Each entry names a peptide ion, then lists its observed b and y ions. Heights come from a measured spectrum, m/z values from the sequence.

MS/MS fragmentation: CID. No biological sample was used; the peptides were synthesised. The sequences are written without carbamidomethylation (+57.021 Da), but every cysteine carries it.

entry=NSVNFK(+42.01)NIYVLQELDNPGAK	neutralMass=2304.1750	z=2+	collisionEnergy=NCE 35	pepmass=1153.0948
  372.224 Th / 14 "y4"
  415.194 Th / 2 "b4"
  486.267 Th / 7 "y5"
  562.262 Th / 7 "b5"
  592.320 Th / 3 "y11++"
  601.294 Th / 13 "y6"
  611.317 Th / 2 "b10++"
  667.859 Th / 3 "b11++"
  673.851 Th / 2 "y12++"
  714.378 Th / 14 "y7"
  730.393 Th / 3 "y13++"
  731.888 Th / 5 "b12++"
  732.367 Th / 9 "b6"
  787.415 Th / 7 "y14++"
  796.409 Th / 2 "b13++"
  843.421 Th / 33 "y8"
  846.410 Th / 6 "b7"
  852.951 Th / 2 "b14++"
  872.467 Th / 4 "y15++"
  910.465 Th / 5 "b15++"
  946.002 Th / 6 "y16++"
  959.495 Th / 27 "b8"
  967.486 Th / 3 "b16++"
  971.479 Th / 32 "y9"
  1003.023 Th / 7 "y17++"
  1016.013 Th / 6 "b17++"
  1044.523 Th / 24 "b18++"
  1052.557 Th / 30 "y18++"
  1080.042 Th / 9 "b19++"
  1084.563 Th / 67 "y10"
  1096.073 Th / 19 "y19++"
  1122.558 Th / 22 "b9"
  1183.632 Th / 41 "y11"
  1221.626 Th / 20 "b10"
  1334.710 Th / 17 "b11"
  1346.695 Th / 100 "y12"
  1459.779 Th / 19 "y13"
  1462.769 Th / 17 "b12"
  1573.822 Th / 43 "y14"
  1591.812 Th / 6 "b13"
  1704.896 Th / 8 "b14"
  1743.928 Th / 14 "y15"
  1819.922 Th / 10 "b15"
  1890.996 Th / 8 "y16"
  1933.965 Th / 15 "b16"

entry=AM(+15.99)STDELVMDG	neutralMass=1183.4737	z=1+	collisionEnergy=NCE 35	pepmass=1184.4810
  522.186 Th / 6 "b5"
  651.229 Th / 6 "b6"
  663.302 Th / 2 "y6"
  764.313 Th / 28 "b7"
  863.382 Th / 100 "b8"
  879.376 Th / 2 "y8"
  966.408 Th / 11 "y9"
  994.422 Th / 62 "b9"
  1109.449 Th / 77 "b10"

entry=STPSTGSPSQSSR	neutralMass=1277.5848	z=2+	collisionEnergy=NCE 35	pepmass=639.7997
  545.760 Th / 100 "y11++"
  618.273 Th / 2 "b7"
  661.326 Th / 6 "y6"
  748.358 Th / 2 "y7"
  805.380 Th / 6 "y8"
  906.428 Th / 2 "y9"
  1090.512 Th / 2 "y11"

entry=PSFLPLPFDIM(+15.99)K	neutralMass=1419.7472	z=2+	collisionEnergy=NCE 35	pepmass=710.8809
  294.148 Th / 1 "y2"
  332.160 Th / 14 "b3"
  407.232 Th / 4 "y3"
  440.236 Th / 3 "y7++"
  445.245 Th / 21 "b4"
  488.762 Th / 3 "y8++"
  522.259 Th / 2 "y4"
  542.297 Th / 2 "b5"
  545.304 Th / 1 "y9++"
  618.839 Th / 2 "y10++"
  655.381 Th / 13 "b6"
  669.328 Th / 1 "y5"
  766.380 Th / 18 "y6"
  879.464 Th / 3 "y7"
  899.503 Th / 2 "b8"
  976.517 Th / 100 "y8"
  1014.529 Th / 5 "b9"
  1089.601 Th / 8 "y9"
  1127.614 Th / 2 "b10"
  1236.670 Th / 3 "y10"
  1274.649 Th / 3 "b11"

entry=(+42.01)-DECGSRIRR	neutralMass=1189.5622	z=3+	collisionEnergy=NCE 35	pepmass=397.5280
  175.119 Th / 32 "y1"
  300.706 Th / 11 "y4++"
  344.222 Th / 5 "y5++"
  372.733 Th / 68 "y6++"
  430.682 Th / 21 "b7++"
  444.304 Th / 53 "y3"
  452.748 Th / 100 "y7++"
  508.733 Th / 90 "b8++"
  517.270 Th / 58 "y8++"

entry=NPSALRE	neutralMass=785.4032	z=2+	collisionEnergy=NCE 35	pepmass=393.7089
  148.060 Th / 13 "y1"
  212.103 Th / 29 "b2"
  288.161 Th / 7 "y5++"
  299.135 Th / 5 "b3"
  304.162 Th / 19 "y2"
  320.182 Th / 11 "b6++"
  336.687 Th / 100 "y6++"
  370.172 Th / 7 "b4"
  417.246 Th / 28 "y3"
  483.256 Th / 3 "b5"
  488.283 Th / 30 "y4"
  575.315 Th / 49 "y5"
  639.357 Th / 8 "b6"
  672.367 Th / 4 "y6"